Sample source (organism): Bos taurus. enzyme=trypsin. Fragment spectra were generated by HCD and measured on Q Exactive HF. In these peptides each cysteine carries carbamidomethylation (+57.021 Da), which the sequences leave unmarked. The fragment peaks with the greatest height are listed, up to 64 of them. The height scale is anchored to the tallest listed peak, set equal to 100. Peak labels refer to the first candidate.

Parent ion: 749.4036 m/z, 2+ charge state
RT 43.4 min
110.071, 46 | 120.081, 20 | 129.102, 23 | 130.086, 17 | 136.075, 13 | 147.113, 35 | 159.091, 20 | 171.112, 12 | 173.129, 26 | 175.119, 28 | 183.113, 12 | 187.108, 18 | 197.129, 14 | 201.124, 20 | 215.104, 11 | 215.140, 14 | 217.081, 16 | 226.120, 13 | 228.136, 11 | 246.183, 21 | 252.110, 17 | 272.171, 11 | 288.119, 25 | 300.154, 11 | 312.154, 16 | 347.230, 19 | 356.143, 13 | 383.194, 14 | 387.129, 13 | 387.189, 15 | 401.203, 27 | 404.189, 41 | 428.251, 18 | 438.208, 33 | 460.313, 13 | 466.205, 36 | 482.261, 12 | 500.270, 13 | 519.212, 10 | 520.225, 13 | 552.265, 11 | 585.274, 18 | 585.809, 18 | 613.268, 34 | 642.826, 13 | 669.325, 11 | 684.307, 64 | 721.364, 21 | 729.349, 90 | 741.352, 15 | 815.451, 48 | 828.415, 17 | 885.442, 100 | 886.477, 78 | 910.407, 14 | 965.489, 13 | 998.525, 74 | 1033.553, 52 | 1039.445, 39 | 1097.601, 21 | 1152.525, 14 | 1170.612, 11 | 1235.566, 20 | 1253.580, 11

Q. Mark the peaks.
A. {"y1 +R": 175.119, "y4 +GGD": 404.189, "y5 +D": 519.212, "y7 +PL": 729.349, "y8 +V": 828.415, "y9 +G": 885.442, "y10 +L": 998.525, "y11 +V": 1097.601, "b2 +LS": 201.124, "b4 +EA": 401.203, "b5 +V": 500.270, "b2-H2O": 183.113, "b3-H2O": 312.154, "b4-H2O": 383.194, "b5-H2O": 482.261, "a2": 173.129, "int(SEA)": 288.119, "int(EAV)": 300.154, "int(SEAV)": 387.189}

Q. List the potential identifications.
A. LSEAVLGVPLDGGDR
Match confidence: 99%